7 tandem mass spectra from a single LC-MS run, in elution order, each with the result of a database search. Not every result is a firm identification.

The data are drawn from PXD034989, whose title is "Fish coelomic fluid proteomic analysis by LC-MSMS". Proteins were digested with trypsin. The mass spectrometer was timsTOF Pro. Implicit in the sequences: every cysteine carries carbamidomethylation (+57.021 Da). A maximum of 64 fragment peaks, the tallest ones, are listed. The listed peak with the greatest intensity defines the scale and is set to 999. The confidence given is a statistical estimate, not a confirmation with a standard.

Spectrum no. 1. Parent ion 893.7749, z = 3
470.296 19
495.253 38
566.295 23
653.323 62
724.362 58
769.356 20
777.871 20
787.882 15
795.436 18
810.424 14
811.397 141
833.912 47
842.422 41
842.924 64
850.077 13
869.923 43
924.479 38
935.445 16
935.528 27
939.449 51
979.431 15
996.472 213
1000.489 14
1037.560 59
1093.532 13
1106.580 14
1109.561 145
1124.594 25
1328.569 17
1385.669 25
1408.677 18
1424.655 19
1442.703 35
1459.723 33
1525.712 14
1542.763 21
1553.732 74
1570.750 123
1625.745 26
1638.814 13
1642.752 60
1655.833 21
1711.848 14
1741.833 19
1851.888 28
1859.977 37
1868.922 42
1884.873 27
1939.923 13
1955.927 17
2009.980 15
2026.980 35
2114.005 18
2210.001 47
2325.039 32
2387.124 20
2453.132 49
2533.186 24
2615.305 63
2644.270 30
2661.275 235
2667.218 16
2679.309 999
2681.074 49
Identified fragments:
470.296 → b4
495.253 → y4
566.295 → y5
653.323 → y6
724.362 → y7
769.356 → y15-H2O(2+)
795.436 → b7
811.397 → y8
833.912 → b15-NH3(2+)
842.422 → b15(2+)
842.924 → b15(2+) M+1
924.479 → b8
939.449 → y9
996.472 → y10
1037.560 → b9
1106.580 → b10-H2O
1109.561 → y11
1124.594 → b10
1385.669 → b12
1408.677 → y14
1442.703 → b13
1542.763 → a14
1553.732 → b14-NH3
1570.750 → b14
1642.752 → y16
1851.888 → b17-NH3
1868.922 → b17
1884.873 → y18
1955.927 → b18
2009.980 → b19-NH3
2026.980 → b19
2114.005 → b20
2210.001 → y21
2325.039 → y22
2387.124 → b23-H2O
2453.132 → y23
2533.186 → b24
2679.309 → parent
Candidates:
  LLKDPNNELSM[Oxidation]NGQLGQSASAGYQK (confidence 99%)
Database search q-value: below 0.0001; Measured neutral mass: 2678.303 Da

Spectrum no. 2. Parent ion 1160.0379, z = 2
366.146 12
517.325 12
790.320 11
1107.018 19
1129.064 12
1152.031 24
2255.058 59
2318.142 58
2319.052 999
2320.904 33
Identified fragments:
366.146 → b3
790.320 → y6
2319.052 → parent
Candidates:
  AYMLLVMPHEGSSLHDM[Oxidation]ESR (confidence 50%)
  AYMLLVM[Oxidation]PHEGSSLHDMESR (confidence 5%)
Measured neutral mass: 2318.061 Da

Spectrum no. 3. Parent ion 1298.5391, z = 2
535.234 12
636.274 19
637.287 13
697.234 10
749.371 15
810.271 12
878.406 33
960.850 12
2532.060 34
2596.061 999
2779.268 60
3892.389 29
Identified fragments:
535.234 → y5
636.274 → y6
749.371 → y7
810.271 → b7
878.406 → y8
2596.061 → parent
Candidates:
  GDM[Oxidation]TM[Oxidation]QNCQGVMGYLELTESDGK (confidence 55%)
Measured neutral mass: 2595.064 Da

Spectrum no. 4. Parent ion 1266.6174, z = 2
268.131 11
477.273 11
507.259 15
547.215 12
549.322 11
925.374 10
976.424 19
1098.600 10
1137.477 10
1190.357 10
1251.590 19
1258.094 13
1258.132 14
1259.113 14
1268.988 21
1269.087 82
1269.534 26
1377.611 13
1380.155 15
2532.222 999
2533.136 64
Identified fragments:
507.259 → y4
1098.600 → b11
1258.094 → parent-NH3(2+)
2532.222 → parent
Candidates:
  TLLSPEGVTSLLNAPDGCAEQTMK (confidence 60%)
Measured neutral mass: 2531.220 Da

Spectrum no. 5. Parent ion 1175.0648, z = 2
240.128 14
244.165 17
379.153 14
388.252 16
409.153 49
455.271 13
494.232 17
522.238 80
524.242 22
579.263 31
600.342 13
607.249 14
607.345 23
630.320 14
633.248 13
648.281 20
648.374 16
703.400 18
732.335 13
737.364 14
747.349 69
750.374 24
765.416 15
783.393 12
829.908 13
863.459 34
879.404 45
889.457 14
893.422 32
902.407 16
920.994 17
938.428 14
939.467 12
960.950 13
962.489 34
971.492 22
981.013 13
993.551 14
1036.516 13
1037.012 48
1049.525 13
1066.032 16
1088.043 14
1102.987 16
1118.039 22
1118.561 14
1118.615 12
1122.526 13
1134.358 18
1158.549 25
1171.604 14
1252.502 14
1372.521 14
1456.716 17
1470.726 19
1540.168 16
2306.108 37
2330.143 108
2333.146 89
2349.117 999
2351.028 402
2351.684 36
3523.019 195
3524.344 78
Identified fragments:
244.165 → y2
409.153 → b3
522.238 → b4
579.263 → b5
607.345 → y5
648.281 → b6-H2O
747.349 → b7-H2O
765.416 → y7
893.422 → b8
962.489 → y18-NH3(2+)
1036.516 → y19(2+)
1118.039 → y20(2+)
1456.716 → y13
2349.117 → parent
Candidates:
  NYMIGSVQGNMLFEGTSYLPK (confidence 90%)
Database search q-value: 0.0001; Measured neutral mass: 2348.115 Da

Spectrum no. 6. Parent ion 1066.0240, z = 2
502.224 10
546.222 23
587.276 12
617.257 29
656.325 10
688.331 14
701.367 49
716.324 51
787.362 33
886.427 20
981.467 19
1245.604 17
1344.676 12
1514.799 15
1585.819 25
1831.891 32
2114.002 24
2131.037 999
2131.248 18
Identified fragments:
546.222 → b5
587.276 → y4-NH3
617.257 → b6
688.331 → a7
701.367 → y5
716.324 → b7
787.362 → b8
886.427 → b9
1245.604 → y10
1344.676 → y11
1514.799 → y13
1585.819 → y14
1831.891 → y16
2131.037 → parent
Candidates:
  GLEMDAVAVTEEGKPYFFK (confidence 90%)
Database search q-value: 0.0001; Measured neutral mass: 2130.033 Da

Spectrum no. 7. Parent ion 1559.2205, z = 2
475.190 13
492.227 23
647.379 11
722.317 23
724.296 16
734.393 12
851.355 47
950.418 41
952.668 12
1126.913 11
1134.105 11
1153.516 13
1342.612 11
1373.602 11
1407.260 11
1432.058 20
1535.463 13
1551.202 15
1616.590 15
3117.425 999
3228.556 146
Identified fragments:
475.190 → y4-NH3
492.227 → y4
647.379 → b6
722.317 → y6
851.355 → y7
950.418 → y8
3117.425 → parent
Candidates:
  IISGYIMM[Oxidation]TGM[Oxidation]YYNAELAIVETECNAK (confidence 20%)
  IISGYIM[Oxidation]MTGM[Oxidation]YYNAELAIVETECNAK (confidence 20%)
  IISGYIM[Oxidation]M[Oxidation]TGMYYNAELAIVETECNAK (confidence 15%)
Measured neutral mass: 3116.426 Da